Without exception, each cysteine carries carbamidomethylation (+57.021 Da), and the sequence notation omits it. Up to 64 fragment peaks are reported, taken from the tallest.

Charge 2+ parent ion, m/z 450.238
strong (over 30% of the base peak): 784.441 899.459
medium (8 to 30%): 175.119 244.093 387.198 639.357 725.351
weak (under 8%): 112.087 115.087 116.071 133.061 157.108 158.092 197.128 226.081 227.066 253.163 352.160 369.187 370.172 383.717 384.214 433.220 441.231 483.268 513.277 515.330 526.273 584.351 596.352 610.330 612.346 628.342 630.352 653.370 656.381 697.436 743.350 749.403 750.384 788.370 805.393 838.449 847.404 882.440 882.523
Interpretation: QDIRPDR
Match confidence: 0.55
Lower-ranked matches: something else - 0.45
Fragment matches:
- imm R-NH3, 112.087
- y1-H2O, 157.108
- y1-NH3, 158.092
- y1, 175.119
- b2-H2O, 226.081
- b2-NH3, 227.066
- b2, 244.093
- y3-H2O, 369.187
- y3-NH3, 370.172
- y3, 387.198
- precursor-H2O++, 441.231
- b4, 513.277
- y4-NH3, 526.273
- b5, 610.330
- y5-NH3, 639.357
- y5, 656.381
- b6, 725.351

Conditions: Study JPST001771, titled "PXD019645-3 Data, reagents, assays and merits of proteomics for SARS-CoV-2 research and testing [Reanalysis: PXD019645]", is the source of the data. Sample details: material: cells. The proteins were cleaved with trypsin. MS/MS acquired on Orbitrap Fusion Lumos.